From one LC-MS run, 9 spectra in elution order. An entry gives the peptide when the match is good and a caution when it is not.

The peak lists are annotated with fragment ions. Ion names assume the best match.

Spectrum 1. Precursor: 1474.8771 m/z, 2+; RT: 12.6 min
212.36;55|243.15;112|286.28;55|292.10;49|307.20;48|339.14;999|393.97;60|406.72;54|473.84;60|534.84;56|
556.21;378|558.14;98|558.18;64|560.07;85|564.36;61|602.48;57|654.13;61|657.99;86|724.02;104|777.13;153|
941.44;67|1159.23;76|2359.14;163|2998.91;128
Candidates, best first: not identified

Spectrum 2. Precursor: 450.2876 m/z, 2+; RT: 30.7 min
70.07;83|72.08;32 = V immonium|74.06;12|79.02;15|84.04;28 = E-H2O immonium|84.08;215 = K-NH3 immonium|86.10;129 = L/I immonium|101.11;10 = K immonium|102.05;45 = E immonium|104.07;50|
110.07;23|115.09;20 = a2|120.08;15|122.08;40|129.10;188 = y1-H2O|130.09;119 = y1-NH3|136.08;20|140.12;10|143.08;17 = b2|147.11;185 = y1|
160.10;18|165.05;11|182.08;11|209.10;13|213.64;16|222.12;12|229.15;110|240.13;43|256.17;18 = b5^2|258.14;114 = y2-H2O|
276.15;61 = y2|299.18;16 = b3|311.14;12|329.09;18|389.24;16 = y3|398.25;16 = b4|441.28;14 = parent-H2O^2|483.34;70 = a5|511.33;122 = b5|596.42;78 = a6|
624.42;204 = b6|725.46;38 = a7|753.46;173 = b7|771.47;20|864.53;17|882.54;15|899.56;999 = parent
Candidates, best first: {"AARVIIEK": "95%"}

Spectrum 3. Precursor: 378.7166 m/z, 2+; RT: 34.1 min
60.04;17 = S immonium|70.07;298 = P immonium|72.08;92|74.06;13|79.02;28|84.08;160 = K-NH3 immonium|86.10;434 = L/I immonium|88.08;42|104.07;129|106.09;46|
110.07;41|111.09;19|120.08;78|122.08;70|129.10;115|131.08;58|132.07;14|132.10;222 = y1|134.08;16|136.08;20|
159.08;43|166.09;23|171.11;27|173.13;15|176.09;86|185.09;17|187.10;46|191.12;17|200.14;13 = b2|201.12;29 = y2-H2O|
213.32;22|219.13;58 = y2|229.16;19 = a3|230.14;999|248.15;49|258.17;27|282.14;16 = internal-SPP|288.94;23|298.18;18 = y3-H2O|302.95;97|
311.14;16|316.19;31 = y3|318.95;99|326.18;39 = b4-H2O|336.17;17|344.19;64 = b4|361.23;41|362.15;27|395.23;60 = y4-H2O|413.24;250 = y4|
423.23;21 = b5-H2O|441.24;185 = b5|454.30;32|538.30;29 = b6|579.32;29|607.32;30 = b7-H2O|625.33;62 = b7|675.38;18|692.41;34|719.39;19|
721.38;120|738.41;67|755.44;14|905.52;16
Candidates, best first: {"KAGSPPSI": "90%"}

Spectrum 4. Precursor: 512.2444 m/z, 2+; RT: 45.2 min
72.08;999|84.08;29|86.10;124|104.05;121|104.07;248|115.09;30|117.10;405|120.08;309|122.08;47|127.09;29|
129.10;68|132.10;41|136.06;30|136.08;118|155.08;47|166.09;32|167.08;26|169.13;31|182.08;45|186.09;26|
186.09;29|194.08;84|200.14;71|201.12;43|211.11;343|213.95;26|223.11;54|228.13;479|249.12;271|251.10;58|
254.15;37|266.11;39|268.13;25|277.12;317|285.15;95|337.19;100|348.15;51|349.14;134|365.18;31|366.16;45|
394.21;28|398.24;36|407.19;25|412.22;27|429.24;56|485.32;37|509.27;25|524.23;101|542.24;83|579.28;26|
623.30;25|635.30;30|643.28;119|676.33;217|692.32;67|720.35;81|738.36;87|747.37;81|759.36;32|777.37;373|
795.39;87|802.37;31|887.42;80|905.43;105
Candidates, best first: unknown

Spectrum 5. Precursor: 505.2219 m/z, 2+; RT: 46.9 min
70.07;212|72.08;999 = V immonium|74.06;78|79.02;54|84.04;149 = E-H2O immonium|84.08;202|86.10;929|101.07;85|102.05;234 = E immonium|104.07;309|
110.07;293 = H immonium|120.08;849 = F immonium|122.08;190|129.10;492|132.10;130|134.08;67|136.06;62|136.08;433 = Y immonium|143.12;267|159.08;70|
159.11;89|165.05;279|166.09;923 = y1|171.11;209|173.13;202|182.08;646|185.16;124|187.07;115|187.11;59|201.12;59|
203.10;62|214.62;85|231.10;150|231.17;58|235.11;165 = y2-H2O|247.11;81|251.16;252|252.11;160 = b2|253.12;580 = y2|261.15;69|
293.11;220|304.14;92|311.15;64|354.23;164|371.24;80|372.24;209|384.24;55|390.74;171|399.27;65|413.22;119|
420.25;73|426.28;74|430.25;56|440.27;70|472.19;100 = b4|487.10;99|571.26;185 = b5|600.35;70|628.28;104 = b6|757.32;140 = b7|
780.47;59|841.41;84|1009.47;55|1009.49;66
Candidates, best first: {"HNYGVGESF": "95%"}

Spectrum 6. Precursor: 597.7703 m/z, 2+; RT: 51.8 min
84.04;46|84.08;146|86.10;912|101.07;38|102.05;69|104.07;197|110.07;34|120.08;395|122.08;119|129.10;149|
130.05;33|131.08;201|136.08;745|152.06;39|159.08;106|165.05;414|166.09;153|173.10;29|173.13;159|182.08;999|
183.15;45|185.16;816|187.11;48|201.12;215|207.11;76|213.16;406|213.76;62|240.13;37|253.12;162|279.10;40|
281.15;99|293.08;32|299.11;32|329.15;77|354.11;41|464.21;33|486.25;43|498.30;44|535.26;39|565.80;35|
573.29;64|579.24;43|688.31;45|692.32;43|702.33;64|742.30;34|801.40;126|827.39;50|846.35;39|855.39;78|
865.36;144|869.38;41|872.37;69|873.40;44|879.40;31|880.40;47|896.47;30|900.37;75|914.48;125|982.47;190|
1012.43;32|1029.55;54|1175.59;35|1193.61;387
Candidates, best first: no peptide assigned

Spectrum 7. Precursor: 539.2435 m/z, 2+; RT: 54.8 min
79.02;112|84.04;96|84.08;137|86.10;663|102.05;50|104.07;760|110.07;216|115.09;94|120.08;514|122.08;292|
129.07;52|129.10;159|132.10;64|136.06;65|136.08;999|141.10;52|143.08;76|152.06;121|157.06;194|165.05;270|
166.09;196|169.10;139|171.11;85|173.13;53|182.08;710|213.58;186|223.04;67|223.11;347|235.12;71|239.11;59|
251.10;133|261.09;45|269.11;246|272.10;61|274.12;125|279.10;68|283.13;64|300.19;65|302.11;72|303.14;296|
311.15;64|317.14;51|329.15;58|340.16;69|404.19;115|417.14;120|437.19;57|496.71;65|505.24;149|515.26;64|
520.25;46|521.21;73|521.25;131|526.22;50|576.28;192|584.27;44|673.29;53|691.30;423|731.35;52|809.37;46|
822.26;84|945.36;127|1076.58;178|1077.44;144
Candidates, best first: no reliable match

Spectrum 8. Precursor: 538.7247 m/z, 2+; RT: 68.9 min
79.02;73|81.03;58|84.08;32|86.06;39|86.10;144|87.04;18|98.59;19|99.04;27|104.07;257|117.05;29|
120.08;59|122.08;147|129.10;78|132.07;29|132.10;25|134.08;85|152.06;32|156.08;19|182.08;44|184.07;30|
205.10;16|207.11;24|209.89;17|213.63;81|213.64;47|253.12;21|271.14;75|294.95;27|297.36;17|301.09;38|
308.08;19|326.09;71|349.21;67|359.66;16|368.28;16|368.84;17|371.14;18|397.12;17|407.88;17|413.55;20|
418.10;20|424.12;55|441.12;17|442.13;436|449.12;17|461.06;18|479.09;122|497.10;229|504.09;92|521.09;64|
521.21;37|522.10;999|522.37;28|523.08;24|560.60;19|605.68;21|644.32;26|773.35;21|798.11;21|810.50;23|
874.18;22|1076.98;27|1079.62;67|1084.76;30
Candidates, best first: no peptide assigned

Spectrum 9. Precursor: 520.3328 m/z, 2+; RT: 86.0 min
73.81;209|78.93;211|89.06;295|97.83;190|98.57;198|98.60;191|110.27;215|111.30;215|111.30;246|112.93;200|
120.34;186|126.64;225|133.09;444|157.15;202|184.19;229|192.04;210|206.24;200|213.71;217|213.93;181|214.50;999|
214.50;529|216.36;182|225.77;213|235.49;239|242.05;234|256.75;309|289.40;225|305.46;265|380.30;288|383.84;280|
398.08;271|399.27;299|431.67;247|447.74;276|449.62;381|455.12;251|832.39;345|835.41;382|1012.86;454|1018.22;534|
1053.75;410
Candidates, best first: no confident match

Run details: Organisms in this study: Homo sapiens and Human immunodeficiency virus 1. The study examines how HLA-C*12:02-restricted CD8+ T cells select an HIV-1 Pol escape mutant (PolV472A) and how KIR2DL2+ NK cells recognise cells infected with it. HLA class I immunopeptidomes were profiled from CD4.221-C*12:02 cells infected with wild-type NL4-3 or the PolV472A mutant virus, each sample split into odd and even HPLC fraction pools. Sample conditions: strain: CD4.221-C*12:02; material: B lymphoblastoid cells; treatment: HIV-1 NL4-3 infection; genotype: virus wild type; time: 3 days post infection; extract: HLA class I peptides (W6/32 immunoprecipitation); fraction: even fraction pool. Sample preparation did not include digestion with a protease. What were the spectra measured on? Q Exactive HF.